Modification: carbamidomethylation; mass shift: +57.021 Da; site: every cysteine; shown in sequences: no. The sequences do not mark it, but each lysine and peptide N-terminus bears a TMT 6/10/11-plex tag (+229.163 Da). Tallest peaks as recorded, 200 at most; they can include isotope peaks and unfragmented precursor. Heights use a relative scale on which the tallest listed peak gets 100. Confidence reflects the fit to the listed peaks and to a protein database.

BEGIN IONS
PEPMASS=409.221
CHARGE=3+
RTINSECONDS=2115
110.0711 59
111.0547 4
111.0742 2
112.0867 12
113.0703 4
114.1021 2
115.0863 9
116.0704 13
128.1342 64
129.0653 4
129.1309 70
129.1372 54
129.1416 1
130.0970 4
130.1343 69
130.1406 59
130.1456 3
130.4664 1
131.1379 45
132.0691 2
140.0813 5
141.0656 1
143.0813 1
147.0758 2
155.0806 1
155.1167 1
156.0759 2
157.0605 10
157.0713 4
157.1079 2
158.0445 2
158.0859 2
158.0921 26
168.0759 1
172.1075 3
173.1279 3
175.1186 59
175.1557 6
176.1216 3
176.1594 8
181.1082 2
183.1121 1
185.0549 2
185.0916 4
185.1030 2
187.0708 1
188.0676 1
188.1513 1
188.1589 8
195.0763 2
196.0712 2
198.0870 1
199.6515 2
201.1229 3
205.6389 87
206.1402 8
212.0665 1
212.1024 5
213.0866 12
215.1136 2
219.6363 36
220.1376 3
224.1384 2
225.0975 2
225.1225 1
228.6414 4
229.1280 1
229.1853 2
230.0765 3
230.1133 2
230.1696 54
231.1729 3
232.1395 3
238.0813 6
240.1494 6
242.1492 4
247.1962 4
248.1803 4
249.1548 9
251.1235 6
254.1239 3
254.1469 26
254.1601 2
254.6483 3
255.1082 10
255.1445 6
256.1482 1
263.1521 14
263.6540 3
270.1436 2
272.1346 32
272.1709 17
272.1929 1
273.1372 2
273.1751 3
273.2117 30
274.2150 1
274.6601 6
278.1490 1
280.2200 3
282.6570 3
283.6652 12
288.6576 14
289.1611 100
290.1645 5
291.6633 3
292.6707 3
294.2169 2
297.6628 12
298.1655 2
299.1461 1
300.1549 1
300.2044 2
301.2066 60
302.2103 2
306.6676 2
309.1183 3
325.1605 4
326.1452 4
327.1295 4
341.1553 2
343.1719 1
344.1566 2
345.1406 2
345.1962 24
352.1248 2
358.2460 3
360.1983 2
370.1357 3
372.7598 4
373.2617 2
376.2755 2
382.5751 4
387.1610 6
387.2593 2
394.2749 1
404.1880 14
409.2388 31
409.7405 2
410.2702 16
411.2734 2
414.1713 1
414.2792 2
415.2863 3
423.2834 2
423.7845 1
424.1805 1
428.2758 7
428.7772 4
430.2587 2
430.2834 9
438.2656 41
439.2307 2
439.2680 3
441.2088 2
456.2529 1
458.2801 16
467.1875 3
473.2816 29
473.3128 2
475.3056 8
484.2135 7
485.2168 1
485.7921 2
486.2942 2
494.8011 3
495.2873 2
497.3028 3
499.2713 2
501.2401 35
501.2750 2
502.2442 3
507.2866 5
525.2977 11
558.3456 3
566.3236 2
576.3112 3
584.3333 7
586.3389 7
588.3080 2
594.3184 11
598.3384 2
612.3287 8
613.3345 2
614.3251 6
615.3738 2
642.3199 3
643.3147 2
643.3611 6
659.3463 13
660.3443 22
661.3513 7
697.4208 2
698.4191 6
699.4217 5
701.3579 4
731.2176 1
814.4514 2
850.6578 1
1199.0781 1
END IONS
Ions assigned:
- 110.07: H immonium
- 111.07: H immonium iso1
- 112.09: R-17 immonium
- 128.13: tag reporter
- 129.13: tag reporter
- 129.14: tag reporter
- 129.14: tag reporter
- 130.13: tag reporter
- 130.14: tag reporter
- 130.15: tag reporter
- 131.14: tag reporter
- 157.11: y1-18
- 158.09: y1-17
- 173.13: SL-28 internal
- 175.12: y1
- 176.12: y1 iso1
- 183.11: SL-18 internal
- 185.09: PD-28 internal
- 201.12: SL internal
- 213.09: PD internal
- 219.64: b2^2
- 220.14: b2^2 iso1
- 225.10: HS internal
- 230.08: DN internal
- 230.17: intact tag
- 231.17: intact tag iso1
- 251.12: y4^2
- 254.15: b3-18^2
- 254.65: b3-18^2 iso1
- 263.15: b3^2
- 263.65: b3^2 iso1
- 272.13: y2-17
- 273.14: y2-17 iso1
- 273.21: a1
- 274.22: a1 iso1
- 289.16: y2
- 290.16: y2 iso1
- 297.66: b4-18^2
- 298.17: b4-18^2 iso1
- 301.21: b1
- 302.21: b1 iso1
- 306.67: b4^2
- 327.13: PDN internal
- 387.16: y3-17
- 404.19: y3
- 438.27: b2
- 439.27: b2 iso1
- 484.21: y4-17
- 485.22: y4-17 iso1
- 497.30: a3
- 501.24: y4
- 502.24: y4 iso1
- 507.29: b3-18
- 525.30: b3
- 584.33: a4
- 594.32: b4-18
- 612.33: b4
- 613.33: b4 iso1
- 614.33: y5
- 701.36: y6
Call: AHSSLPDNR
How sure: 99%
Not ruled out: none
Calculated mass: 1224.6414 Da
Explained intensity: 62%
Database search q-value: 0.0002
Protein: Protein virilizer homolog (VIRMA, Q69YN4)
Protein positions: 49-57
Species: Homo sapiens
Measured neutral mass: 1224.641 Da

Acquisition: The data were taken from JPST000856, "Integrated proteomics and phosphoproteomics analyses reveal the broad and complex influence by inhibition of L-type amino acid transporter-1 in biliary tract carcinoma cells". The sample material stems from Homo sapiens. Sample conditions: strain: KKU-213; material: biliary tract cancer cells; extract: whole proteome. Protease used: trypsin. The mass spectrometer was Q Exactive.